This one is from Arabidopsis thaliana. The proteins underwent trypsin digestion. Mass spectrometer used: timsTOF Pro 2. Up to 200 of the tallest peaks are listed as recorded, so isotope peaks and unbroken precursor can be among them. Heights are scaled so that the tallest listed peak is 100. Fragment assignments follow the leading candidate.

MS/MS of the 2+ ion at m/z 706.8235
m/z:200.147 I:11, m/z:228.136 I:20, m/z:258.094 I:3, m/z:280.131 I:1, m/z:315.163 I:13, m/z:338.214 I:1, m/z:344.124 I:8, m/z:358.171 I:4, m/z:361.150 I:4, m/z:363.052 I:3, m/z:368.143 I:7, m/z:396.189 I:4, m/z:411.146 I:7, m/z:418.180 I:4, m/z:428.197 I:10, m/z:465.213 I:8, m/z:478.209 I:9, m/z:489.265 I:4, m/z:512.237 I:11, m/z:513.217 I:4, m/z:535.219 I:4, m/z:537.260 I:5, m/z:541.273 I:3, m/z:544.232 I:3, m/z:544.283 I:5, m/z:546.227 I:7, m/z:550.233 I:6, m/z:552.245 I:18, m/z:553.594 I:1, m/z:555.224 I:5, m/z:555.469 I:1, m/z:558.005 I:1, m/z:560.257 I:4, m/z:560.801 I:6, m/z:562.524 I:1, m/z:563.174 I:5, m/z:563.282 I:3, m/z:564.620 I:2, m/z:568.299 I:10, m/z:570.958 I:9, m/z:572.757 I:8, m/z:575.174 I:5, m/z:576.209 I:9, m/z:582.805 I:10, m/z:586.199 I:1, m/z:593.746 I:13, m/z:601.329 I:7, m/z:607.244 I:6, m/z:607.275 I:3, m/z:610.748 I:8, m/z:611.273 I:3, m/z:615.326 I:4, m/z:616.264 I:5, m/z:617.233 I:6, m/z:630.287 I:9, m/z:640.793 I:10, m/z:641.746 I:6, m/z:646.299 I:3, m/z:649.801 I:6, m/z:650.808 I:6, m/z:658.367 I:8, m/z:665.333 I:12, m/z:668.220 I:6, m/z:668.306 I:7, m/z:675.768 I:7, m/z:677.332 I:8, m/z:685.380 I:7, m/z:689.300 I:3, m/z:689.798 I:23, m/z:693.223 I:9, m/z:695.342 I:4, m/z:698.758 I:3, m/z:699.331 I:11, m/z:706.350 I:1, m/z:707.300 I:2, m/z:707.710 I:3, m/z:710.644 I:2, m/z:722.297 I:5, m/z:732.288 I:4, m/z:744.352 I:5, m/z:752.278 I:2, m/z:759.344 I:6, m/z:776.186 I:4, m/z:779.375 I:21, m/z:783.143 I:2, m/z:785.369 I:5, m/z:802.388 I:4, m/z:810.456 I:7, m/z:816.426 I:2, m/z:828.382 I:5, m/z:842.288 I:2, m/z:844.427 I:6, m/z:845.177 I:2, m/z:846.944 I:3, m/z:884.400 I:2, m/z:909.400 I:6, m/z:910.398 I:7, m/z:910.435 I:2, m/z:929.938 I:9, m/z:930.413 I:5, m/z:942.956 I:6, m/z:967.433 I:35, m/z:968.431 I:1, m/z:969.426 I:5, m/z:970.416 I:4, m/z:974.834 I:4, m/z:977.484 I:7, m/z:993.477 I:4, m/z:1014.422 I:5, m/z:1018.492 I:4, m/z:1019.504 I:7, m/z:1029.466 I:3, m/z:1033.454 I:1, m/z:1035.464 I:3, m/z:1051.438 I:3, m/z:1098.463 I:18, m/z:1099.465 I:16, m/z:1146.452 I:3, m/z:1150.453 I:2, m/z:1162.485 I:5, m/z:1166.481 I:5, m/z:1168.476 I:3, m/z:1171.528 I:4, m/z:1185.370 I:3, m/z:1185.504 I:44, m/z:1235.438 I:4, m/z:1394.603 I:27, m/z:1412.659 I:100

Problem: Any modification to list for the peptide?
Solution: Yes, the peptide bears oxidation on M11.

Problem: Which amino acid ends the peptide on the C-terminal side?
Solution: Lysine, symbol K.

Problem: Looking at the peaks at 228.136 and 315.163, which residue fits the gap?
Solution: The peaks are 87.027 apart, matching serine (S) with residue mass 87.032.

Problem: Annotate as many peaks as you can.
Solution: {"1185.504": "y11", "967.433": "y9", "779.375": "y7", "228.136": "b2", "1098.463": "y10", "552.245": "y5", "1099.465": "y10 iso1", "315.163": "b3", "665.333": "y6", "428.197": "b4-H2O", "640.793": "y12-H2O++", "910.398": "y8", "601.329": "y6-CH4SO", "649.801": "y12++", "617.233": "b6-NH3", "1162.485": "b11-NH3", "616.264": "b6-H2O", "535.219": "y5-NH3", "1168.476": "y11-NH3", "968.431": "y9 iso1"}

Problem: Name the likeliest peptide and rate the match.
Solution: NLSMGMNLGNM[+15.9949]SK [firm]

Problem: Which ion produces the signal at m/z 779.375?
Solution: Peak at m/z 779.375, assigned y7: the last 7 residues (NLGNMSK), charge 1+.

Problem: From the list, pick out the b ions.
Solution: b2 and b3.

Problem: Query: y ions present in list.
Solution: y5, y6, y7, y8, y9, y10, y11 and y12.